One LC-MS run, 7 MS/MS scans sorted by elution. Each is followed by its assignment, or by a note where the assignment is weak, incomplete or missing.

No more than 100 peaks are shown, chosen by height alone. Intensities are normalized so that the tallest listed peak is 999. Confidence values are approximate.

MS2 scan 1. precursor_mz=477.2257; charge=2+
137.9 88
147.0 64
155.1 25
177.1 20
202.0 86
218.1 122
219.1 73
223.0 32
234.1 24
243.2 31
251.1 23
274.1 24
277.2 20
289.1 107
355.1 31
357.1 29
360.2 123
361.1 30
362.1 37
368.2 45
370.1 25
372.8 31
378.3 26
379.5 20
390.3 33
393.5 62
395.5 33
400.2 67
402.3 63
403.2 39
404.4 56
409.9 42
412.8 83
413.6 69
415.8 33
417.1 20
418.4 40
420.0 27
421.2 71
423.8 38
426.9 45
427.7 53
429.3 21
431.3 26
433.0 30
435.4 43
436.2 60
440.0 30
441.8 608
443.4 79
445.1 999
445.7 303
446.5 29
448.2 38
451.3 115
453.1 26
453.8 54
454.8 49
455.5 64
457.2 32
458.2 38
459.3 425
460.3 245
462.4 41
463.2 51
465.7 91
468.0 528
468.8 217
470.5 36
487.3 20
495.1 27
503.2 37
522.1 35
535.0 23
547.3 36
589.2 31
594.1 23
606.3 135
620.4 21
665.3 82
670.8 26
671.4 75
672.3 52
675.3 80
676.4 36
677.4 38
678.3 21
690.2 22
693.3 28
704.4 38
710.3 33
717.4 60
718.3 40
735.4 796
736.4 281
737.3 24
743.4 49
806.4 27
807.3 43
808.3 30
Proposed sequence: AM[+15.9949]EM[+15.9949]VAAAK
Estimated confidence: 99%
Other candidates: none
Precursor mass error: +1.1 ppm; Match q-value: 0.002
Assigned peaks:
147.0  y1
218.1  y2
289.1  y3
360.2  y4
361.1  y4 isotope
441.8  y8++
459.3  y5
468.0  p-H2O++
495.1  b4
606.3  y6
665.3  b6
717.4  y7-H2O
735.4  y7
807.3  b8

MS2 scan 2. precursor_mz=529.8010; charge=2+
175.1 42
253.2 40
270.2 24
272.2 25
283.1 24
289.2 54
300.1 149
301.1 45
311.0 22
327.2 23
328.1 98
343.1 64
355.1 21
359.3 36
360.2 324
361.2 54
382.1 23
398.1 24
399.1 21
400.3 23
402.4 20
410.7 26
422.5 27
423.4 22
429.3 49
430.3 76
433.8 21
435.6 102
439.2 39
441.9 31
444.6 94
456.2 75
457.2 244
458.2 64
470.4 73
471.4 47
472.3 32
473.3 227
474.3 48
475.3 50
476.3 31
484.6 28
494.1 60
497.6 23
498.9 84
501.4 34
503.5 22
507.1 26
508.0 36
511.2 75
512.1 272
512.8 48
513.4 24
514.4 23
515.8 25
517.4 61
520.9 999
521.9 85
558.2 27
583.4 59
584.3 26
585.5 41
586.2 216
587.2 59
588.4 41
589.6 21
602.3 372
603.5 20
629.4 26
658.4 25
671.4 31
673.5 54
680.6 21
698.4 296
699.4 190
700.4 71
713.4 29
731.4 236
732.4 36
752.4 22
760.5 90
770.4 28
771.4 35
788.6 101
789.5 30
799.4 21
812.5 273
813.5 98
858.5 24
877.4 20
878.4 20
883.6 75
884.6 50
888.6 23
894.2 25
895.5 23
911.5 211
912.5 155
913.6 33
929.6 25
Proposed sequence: AVQSATAAALR
Estimated confidence: 99%
Other candidates: none
Precursor mass error: -0.5 ppm; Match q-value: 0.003
Assigned peaks:
175.1  y1
359.3  y3
430.3  y4
439.2  b5-H2O
444.6  y9++
457.2  b5
458.2  b5 isotope
501.4  y5
520.9  p-H2O++
558.2  b6
602.3  y6
603.5  y6 isotope
629.4  b7
673.5  y7
760.5  y8
771.4  b9

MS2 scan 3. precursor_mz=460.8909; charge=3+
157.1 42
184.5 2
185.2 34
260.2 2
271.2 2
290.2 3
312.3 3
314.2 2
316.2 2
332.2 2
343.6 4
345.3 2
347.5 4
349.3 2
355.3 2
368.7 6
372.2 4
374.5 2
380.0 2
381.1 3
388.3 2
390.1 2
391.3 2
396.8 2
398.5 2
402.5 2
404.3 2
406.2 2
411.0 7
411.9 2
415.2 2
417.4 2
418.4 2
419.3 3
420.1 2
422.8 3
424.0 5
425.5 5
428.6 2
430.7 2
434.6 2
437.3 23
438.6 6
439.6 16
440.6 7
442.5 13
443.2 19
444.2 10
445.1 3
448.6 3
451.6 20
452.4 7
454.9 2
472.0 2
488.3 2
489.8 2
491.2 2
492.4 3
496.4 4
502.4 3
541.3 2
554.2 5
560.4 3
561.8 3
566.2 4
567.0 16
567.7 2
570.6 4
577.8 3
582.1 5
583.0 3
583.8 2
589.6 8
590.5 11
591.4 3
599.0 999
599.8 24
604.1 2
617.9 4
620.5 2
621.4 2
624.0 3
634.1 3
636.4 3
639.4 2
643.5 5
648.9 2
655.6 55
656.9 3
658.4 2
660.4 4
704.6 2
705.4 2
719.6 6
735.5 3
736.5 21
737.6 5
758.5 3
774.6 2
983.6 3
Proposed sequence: ALGRPQDM[+15.9949]FSDK
Estimated confidence: 90%
Other candidates: none
Precursor mass error: +0.4 ppm; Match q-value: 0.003
Assigned peaks:
157.1  a2
185.2  b2
437.3  y11+++
599.0  y10++
655.6  y11++

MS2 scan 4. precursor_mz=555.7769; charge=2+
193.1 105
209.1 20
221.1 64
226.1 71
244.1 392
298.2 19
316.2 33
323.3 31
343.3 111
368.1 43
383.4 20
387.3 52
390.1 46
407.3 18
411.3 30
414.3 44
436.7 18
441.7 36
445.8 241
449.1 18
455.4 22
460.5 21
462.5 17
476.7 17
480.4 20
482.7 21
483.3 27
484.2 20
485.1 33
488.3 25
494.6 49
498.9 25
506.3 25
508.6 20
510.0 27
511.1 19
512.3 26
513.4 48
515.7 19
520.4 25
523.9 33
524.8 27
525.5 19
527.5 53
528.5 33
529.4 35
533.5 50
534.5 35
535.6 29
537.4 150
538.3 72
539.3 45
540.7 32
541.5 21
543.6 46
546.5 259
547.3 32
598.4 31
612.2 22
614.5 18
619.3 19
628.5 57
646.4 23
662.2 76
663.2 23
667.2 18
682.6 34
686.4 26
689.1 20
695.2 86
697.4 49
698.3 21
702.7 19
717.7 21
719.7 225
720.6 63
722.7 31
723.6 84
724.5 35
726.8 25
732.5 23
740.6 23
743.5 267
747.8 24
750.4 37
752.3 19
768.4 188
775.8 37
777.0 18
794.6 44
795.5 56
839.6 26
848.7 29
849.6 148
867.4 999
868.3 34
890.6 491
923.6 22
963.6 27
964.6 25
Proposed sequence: GYFDDVAVPK
Estimated confidence: 99%
Other candidates: none
Precursor mass error: -0.1 ppm; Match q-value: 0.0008
Assigned peaks:
193.1  a2
221.1  b2
244.1  y2
343.3  y3
414.3  y4
445.8  y8++
483.3  b4
513.4  y5
546.5  p-H2O++
628.5  y6
697.4  b6
698.3  b6 isotope
743.5  y7
750.4  b7-H2O
768.4  b7
867.4  b8
868.3  b8 isotope
890.6  y8

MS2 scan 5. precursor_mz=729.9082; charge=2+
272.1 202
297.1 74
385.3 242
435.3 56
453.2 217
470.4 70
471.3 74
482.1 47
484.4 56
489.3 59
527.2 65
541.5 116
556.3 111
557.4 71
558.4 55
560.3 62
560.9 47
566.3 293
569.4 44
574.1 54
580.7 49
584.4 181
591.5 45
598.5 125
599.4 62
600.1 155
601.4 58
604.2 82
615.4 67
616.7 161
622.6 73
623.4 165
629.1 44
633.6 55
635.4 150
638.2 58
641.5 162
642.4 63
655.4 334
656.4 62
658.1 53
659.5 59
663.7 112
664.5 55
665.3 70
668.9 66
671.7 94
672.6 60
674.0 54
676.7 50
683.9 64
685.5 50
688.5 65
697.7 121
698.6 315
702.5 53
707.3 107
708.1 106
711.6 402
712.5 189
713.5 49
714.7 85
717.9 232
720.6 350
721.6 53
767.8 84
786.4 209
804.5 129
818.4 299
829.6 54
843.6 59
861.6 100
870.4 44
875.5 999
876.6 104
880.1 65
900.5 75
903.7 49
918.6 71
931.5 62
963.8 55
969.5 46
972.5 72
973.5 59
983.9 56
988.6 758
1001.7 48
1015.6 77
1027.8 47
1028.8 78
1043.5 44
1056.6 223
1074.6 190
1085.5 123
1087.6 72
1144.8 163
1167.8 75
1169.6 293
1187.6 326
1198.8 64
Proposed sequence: GGTVGVIGYGGGVIPR
Estimated confidence: 99%
Other candidates: none
Precursor mass error: +1.9 ppm; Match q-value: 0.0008
Assigned peaks:
272.1  y2
385.3  y3
453.2  b6-H2O
471.3  b6
484.4  y4
541.5  y5
556.3  a7
566.3  b7-H2O
584.4  b7
598.5  y6
599.4  y6 isotope
623.4  b8-H2O
641.5  b8
642.4  b8 isotope
655.4  y7
656.4  y7 isotope
720.6  p-H2O++
786.4  b9-H2O
804.5  b9
818.4  y8
861.6  b10
875.5  y9
876.6  y9 isotope
900.5  b11-H2O
918.6  b11
988.6  y10
1056.6  b13-H2O
1074.6  b13
1087.6  y11
1144.8  y12
1169.6  b14-H2O
1187.6  b14

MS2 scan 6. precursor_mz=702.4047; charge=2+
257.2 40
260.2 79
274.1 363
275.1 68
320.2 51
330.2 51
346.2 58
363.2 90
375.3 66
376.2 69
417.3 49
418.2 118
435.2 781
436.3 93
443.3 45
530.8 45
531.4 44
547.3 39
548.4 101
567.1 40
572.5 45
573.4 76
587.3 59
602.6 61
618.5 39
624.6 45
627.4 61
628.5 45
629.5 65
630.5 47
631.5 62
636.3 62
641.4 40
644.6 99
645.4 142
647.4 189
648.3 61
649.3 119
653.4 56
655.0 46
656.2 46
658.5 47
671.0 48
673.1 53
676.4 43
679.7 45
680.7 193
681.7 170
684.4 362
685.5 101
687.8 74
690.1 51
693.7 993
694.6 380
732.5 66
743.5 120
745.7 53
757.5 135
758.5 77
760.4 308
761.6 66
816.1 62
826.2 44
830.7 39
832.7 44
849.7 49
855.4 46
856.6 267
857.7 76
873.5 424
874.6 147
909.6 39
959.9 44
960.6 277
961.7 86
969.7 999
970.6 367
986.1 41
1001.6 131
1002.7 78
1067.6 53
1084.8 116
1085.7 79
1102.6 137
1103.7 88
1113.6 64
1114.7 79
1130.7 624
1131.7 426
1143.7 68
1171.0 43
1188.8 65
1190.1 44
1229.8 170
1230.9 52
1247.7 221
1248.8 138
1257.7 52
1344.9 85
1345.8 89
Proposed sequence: RYDIVLIQEVR
Estimated confidence: 99%
Other candidates: none
Precursor mass error: +1.1 ppm; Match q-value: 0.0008
Assigned peaks:
257.2  y2-NH3
274.1  y2
320.2  b2
417.3  b3-H2O
418.2  b3-NH3
435.2  b3
436.3  b3 isotope
548.4  b4
627.4  y5-NH3
647.4  b5
648.3  b5 isotope
693.7  p-H2O++
732.5  a6
743.5  b6-NH3
757.5  y6
758.5  y6 isotope
760.4  b6
761.6  b6 isotope
856.6  y7
857.7  y7 isotope
873.5  b7
874.6  b7 isotope
969.7  y8
970.6  y8 isotope
1001.6  b8
1002.7  b8 isotope
1067.6  y9-NH3
1084.8  y9
1085.7  y9 isotope
1102.6  a9
1113.6  b9-NH3
1130.7  b9
1131.7  b9 isotope
1229.8  b10
1230.9  b10 isotope
1247.7  y10
1248.8  y10 isotope

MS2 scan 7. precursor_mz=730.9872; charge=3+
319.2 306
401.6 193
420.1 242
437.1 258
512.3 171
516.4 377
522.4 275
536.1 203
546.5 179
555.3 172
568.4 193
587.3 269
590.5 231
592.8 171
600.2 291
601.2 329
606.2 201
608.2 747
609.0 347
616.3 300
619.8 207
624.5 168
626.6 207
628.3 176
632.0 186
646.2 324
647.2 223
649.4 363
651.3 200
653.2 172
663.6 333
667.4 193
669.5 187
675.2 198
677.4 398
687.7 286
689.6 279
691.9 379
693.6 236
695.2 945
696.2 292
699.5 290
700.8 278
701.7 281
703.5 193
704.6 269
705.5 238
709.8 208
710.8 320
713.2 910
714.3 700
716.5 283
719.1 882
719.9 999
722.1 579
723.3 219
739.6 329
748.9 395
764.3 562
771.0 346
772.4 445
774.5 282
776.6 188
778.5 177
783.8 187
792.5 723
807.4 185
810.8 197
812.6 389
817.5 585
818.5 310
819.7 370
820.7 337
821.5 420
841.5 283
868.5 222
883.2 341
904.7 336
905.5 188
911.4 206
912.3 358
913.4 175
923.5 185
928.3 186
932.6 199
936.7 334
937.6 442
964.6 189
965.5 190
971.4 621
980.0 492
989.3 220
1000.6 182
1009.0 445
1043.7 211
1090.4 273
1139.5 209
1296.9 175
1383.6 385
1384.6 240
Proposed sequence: TMGM[+15.9949]VDIFNGDADLSGMTGSR
Estimated confidence: 80%
Other candidates: TM[+15.9949]GMVDIFNGDADLSGMTGSR 15%
The fragments leave the site open.
Assigned peaks (best match):
319.2  y3
420.1  y4
437.1  b4
536.1  b5
555.3  y11++
608.2  y6
651.3  b6
695.2  y7
696.2  y7 isotope
748.9  b14++
764.3  b7
771.0  y15++
792.5  b15++
911.4  b8
923.5  y9
936.7  b18++
965.5  b19++
980.0  y19++
1009.0  b20++
1383.6  b13
1384.6  b13 isotope

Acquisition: Filter protein extraction (SDS, sonication, TCA precipitation), SDS-PAGE with ten gel slices per lane, in-gel trypsin digestion; C18 nanoLC (82 min gradient) on LTQ Orbitrap Elite, CID top 20 DDA. Sample details: organism: groundwater microbial community; material: filtered groundwater biomass; setting: high-CO2 cold-water geyser groundwater; extract: SDS protein extract, in-gel tryptic digest. Digested with trypsin. Precursors were fragmented using CID; instrument: LTQ Orbitrap Elite. Expect fragment mass errors of up to 0.5 m/z.